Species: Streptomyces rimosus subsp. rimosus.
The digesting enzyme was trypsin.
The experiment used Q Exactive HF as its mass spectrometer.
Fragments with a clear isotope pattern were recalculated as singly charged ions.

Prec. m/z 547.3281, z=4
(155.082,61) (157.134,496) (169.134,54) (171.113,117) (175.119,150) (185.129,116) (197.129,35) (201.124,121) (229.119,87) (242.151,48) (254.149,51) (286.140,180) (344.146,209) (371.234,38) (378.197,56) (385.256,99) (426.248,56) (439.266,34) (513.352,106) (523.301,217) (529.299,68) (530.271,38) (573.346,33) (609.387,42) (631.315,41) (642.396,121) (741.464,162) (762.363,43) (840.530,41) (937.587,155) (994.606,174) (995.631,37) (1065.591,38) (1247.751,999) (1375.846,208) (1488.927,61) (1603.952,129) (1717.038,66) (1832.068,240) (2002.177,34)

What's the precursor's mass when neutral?
Taking the proton mass 1.00728 off the m/z and then multiplying by 4 gives 2185.283 Da.

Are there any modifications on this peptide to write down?
No, there is none to report.

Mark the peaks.
y1 = 175.119 | y3 = 385.256 | y4 = 513.352 | y5 = 642.396 | y6 = 741.464 | y6++ = 371.234 | y7 = 840.530 | y8 = 937.587 | y9 = 994.606 | y12 = 1247.751 | y13 = 1375.846 | y14 = 1488.927 | y15 = 1603.952 | y16 = 1717.038 | y17 = 1832.068 | y19 = 2002.177 | b2 = 185.129 | b3 = 242.151 | a2 = 157.134 | PG internal = 155.082 | PV-CO internal = 169.134 | IG internal = 171.113 | PV internal = 197.129 | ID-CO internal = 201.124 | ID internal = 229.119 | PGV internal = 254.149 | GID internal = 286.140 | DLD internal = 344.146

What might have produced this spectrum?
AIGIDLDIKPGVGPVVEKPIR - confident, 99%

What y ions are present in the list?
y1, y3, y4, y5, y6, y7, y8, y9, y12, y13, y14, y15, y16, y17 and y19.